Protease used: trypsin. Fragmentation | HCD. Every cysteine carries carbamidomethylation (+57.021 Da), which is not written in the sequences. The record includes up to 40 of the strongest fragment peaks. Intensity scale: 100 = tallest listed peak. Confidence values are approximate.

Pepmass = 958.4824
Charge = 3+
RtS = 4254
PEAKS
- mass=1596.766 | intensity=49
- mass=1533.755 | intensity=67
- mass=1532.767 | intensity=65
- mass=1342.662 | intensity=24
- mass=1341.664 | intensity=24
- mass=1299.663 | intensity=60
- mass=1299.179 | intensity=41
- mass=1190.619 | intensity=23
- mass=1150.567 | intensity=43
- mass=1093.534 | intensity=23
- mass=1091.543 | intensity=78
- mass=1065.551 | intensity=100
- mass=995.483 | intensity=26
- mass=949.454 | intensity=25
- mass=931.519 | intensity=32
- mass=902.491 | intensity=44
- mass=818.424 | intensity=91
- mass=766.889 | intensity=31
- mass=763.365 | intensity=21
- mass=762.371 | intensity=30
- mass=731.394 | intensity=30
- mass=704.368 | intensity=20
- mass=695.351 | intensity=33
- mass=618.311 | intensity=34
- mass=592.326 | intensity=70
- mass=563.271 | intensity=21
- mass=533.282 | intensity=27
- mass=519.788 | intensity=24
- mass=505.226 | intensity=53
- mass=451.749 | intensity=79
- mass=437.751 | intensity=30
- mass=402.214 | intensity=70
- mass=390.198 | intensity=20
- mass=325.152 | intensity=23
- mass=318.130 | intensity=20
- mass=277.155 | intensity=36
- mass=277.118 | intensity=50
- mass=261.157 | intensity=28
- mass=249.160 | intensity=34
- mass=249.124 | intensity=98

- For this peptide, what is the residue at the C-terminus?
  K = lysine.

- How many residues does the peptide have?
  25 residues long.

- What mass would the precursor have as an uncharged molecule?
  (m/z − 1.00728) × 3 = 2872.425 Da.

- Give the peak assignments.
  * 261.16 = y(2) +NK
* 390.20 = y(3) +E
* 505.23 = y(4) +D
* 618.31 = y(5) +L
* 731.39 = y(6) +L
* 818.42 = y(7) +S
* 931.52 = y(8) +L
* 1091.54 = y(9) +C
* 1190.62 = y(10) +V
* 1532.77 = y(14)
* 766.89 = y(14)++
* 1299.18 = y(23)++
* 277.12 = b(2) +FE
* 1341.66 = b(11)
* 763.37 = b(13)++ +PS
* 249.12 = a(2)
* 592.33 = int(PPLFH)
* 1342.66 = b(11) M+1

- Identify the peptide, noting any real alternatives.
  FEPPLFHPNVYPSGTVCLSLLDENK
Confidence: 99%

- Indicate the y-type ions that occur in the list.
  y2, y3, y4, y5, y6, y7, y8, y9, y10, y14 and y23.

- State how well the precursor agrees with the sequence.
  m/z calculated: 958.4775. Resulting error: +5.1 ppm.

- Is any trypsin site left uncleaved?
  Zero missed sites.

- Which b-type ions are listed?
  b2, b11 and b13.